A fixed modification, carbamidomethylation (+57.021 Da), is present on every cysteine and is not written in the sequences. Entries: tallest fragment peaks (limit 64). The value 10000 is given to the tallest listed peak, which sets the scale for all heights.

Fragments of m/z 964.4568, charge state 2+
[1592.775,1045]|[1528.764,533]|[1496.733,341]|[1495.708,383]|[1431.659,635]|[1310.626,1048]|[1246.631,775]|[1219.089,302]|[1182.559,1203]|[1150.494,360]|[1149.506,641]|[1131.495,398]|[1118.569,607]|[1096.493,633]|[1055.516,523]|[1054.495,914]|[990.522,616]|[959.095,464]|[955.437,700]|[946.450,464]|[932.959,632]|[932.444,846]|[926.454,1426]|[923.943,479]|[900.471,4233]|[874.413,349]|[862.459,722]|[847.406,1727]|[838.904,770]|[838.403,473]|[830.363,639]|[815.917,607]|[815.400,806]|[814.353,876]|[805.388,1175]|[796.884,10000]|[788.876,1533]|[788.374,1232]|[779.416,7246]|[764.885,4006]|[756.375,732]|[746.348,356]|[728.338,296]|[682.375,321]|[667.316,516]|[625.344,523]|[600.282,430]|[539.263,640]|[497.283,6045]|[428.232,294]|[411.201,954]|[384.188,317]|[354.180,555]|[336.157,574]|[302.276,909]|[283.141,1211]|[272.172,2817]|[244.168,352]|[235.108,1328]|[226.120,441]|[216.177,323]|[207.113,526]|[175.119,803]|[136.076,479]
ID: YATPGQQQQM[Oxidation]PGQPQPR
Match confidence: near certain, 99%
Runners-up: n/a
Chemical formula: C81H126N26O27S
Calculated monoisotopic mass: 1926.9006 Da
Intensity explained: 73%
Protein match: Polyadenylate-binding protein (PABP, D8LTD5)
Protein's organism: Ectocarpus siliculosus
Neutral mass: 1926.899 Da
Order not shown by the fragments: Y1-A2, G5-Q6, P11-G12, P14-Q15
Marked peaks:
- 136.076: immonium Y
- 175.119: y(1)
- 207.113: a(2)
- 226.120: int QP
- 235.108: b(2)
- 272.172: y(2)
- 283.141: int PGQ
- 336.157: b(3)
- 354.180: int QPQ
- 384.188: int TPGQ
- 411.201: int PGQQ
- 497.283: y(4)
- 600.282: b(6)-18
- 625.344: y(5)
- 667.316: int PGQQQQ
- 728.338: b(7)-18
- 746.348: b(7)
- 764.885: y(14)-64^2
- 779.416: y(7)
- 788.374: y(14)-17^2
- 788.876: y(14)-17^2 iso1
- 796.884: y(14)^2
- 838.403: y(15)-18^2
- 838.904: y(15)-17^2
- 847.406: y(15)^2
- 862.459: y(8)-64
- 874.413: b(8)
- 926.454: y(8)
- 1118.569: y(10)-64
- 1131.495: b(10)-18
- 1149.506: b(10)
- 1182.559: y(10)
- 1246.631: y(11)-64
- 1310.626: y(11)
- 1495.708: y(13)
- 1528.764: y(14)-64
- 1592.775: y(14)

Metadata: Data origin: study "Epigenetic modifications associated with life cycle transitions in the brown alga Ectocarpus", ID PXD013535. The sample was sourced from Ectocarpus siliculosus. Sample conditions: strain: Ec32; material: histones from isolated nuclei; extract: acid-extracted histones, SDS-PAGE gel band, protease digest. Proteins were subjected to digestion with trypsin. Precursors were fragmented using HCD; instrument: Q Exactive HF-X.